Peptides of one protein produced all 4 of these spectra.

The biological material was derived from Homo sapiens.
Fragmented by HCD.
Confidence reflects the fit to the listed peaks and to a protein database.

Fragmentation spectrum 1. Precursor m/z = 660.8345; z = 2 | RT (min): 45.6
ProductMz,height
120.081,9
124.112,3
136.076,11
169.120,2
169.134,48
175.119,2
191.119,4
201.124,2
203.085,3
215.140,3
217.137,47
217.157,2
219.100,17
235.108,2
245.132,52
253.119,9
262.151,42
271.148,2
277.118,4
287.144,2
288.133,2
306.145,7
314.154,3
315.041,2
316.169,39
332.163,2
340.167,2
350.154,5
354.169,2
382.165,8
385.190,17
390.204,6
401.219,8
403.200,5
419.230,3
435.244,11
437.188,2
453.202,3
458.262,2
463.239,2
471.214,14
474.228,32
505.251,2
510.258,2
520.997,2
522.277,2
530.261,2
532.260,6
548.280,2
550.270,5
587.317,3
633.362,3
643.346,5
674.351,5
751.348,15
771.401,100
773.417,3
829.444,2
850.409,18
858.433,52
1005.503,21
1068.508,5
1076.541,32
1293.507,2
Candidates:
#1 LMAFSPSLPDSR 99%
Explained peaks: immonium F 120.081, y1+ 175.119, internal-SL 201.124, internal-MA 203.085, a2+ 217.137, internal-FS 235.108, b2+ 245.132, y2+ 262.151, internal-AFS-H2O 288.133, internal-AFS 306.145, b3+ 316.169, internal-FSP 332.163, internal-MAF 350.154, internal-AFSP 403.200, a4+ 435.244, internal-MAFS 437.188, b4+ 463.239, y4+ 474.228, internal-PSLPD 510.258, a5+ 522.277, y10-NH3++ 530.261, b5-H2O+ 532.260, b5+ 550.270, y5+ 587.317, y6+ 674.351, y7+ 771.401, y8+ 858.433, y9+ 1005.503, y10+ 1076.541

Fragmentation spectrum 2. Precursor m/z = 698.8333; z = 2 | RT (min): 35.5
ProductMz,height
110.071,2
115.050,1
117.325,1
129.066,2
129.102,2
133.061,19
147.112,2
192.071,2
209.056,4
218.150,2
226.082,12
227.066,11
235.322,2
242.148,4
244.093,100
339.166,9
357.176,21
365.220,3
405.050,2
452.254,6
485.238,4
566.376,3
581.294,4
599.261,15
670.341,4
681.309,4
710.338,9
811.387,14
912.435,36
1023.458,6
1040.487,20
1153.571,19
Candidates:
#1 DQLQTTEESFAK 99%
Explained peaks: y1-H2O+ 129.102, y1+ 147.112, y2+ 218.150, b2-H2O+ 226.082, b2-NH3+ 227.066, internal-QL 242.148, b2+ 244.093, b3-H2O+ 339.166, b3+ 357.176, y3+ 365.220, y4+ 452.254, b4+ 485.238, y5+ 581.294, y6+ 710.338, y7+ 811.387, y8+ 912.435, y9-NH3+ 1023.458, y9+ 1040.487, y10+ 1153.571

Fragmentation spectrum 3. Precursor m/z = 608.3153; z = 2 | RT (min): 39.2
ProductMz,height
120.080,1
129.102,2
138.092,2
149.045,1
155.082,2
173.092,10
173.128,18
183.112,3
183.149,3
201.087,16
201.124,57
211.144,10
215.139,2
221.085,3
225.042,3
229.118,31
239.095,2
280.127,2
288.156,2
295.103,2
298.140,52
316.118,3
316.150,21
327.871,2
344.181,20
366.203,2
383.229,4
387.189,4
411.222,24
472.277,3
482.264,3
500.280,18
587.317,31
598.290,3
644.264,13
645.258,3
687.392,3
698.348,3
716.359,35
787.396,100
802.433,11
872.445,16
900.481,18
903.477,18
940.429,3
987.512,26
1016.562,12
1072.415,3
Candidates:
#1 N(deam)LSIAESRPLD 99%
Explained peaks: internal-AE-CO 173.092, internal-PL-CO 183.149, internal-AE 201.087, a2+ 201.124, internal-PL 211.144, b2+ 229.118, a3+ 288.156, b3-H2O+ 298.140, b3+ 316.150, y3+ 344.181, b4-H2O+ 411.222, b5-H2O+ 482.264, y5+ 587.317, y7+ 787.396, b8+ 872.445, y8+ 900.481, y9+ 987.512

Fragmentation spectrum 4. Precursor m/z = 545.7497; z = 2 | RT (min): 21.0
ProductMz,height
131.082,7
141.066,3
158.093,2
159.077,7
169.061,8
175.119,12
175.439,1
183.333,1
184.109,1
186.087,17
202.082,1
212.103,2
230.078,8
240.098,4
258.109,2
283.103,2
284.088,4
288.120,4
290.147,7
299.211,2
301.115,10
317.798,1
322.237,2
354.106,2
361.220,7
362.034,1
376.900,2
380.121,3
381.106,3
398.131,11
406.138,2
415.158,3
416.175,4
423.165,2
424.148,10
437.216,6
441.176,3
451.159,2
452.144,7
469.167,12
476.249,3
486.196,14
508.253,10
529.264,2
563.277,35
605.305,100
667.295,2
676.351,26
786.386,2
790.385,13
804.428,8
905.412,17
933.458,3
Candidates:
#1 ANDNAPAFDR 99%
Explained peaks: a2+ 158.093, b2-NH3+ 169.061, y1+ 175.119, b2+ 186.087, internal-ND-CO 202.082, internal-ND 230.078, b3-H2O+ 283.103, b3-NH3+ 284.088, y2+ 290.147, b3+ 301.115, b4-NH3+ 398.131, b4+ 415.158, y3+ 437.216, b5-NH3+ 469.167, b5+ 486.196, y4+ 508.253, y5+ 605.305, y7+ 790.385, y8+ 905.412

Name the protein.
Protocadherin alpha-4 (PCDHA4, Q9UN74).

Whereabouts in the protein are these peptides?
NLSIAESRPLD (139-149), ANDNAPAFDR (235-244), LMAFSPSLPDSR (769-780), DQLQTTEESFAK (784-795).

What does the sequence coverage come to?
They cover 5% of the protein, 45 of its 947 residues.